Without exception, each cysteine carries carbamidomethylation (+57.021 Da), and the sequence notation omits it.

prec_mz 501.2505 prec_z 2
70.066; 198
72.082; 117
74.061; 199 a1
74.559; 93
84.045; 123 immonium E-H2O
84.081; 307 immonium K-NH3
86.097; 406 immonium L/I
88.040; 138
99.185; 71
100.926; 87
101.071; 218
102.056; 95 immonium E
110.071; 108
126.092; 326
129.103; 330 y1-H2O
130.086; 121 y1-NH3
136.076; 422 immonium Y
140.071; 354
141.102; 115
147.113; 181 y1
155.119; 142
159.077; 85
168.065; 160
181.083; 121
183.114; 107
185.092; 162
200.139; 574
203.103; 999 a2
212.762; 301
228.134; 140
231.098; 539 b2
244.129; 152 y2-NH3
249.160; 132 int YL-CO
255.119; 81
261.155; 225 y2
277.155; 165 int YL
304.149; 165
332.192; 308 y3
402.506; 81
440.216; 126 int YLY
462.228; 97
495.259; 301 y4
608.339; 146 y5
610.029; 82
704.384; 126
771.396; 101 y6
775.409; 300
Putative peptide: TEYLYANK
How sure: 99%
PTMs: none; Molecular formula: C46H68N10O15; Calculated mass: 1000.4866 Da; Precursor mass error: -0.1 ppm; Cleavages seen: 6 of 7; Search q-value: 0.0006; Protein match: NAD-dependent malic enzyme, mitochondrial (ME2, P23368); Location: 531-538; Protein's organism: Homo sapiens; Measured neutral mass: 1000.486 Da; Specificity: one end was not made by the enzyme

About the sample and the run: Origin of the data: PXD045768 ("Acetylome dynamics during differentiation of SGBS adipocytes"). organism=Homo sapiens. Sample conditions: strain: SGBS; material: differentiating adipocytes (cells); treatment: adipogenic differentiation; extract: acetyl-lysine immunoaffinity enriched peptides. Proteins were cut into peptides with trypsin. The data come from Q Exactive HF.